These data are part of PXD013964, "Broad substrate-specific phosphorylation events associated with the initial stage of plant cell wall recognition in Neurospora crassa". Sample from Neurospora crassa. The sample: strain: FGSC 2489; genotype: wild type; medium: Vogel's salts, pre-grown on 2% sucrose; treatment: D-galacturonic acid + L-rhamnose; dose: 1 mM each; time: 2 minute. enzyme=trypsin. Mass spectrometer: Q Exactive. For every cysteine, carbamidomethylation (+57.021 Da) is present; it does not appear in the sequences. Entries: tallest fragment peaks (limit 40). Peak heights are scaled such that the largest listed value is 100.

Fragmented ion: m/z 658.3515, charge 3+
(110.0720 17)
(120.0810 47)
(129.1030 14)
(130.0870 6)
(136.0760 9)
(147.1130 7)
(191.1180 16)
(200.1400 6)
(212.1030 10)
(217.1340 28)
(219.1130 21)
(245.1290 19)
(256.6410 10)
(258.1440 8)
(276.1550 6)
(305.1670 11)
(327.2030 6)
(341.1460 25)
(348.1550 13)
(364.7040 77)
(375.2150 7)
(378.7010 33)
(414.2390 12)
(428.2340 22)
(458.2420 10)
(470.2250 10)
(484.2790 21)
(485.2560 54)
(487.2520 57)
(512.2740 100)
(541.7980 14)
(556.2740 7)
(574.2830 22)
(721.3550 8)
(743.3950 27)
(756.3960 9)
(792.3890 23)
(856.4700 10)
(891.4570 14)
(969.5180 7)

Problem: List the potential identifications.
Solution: RFAHPFVNLVAFSPNEK
How sure: 99%
Competing matches: none found

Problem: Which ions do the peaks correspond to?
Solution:
110.0720 immonium H
120.0810 immonium F
129.1030 y1-H2O+
130.0870 y1-NH3+
147.1130 y1+
191.1180 int FA-CO
212.1030 int PN
217.1340 int PF-CO
219.1130 int FA
245.1290 int PF
256.6410 b4++
258.1440 y2-H2O+
276.1550 y2+
305.1670 b5++
327.2030 int VNL
341.1460 int PNE
375.2150 b3+
378.7010 b6++
428.2340 b7++
458.2420 int PFVN
470.2250 y4-NH3+
484.2790 a4+
485.2560 b8++
487.2520 y4+
512.2740 b4+
541.7980 b9++
556.2740 y5-H2O+
574.2830 y5+
721.3550 y6+
756.3960 b6+
792.3890 y7+
891.4570 y8+

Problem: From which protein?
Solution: Eukaryotic translation initiation factor 3 subunit B (prt-1, Q7S464), residues 234 to 250.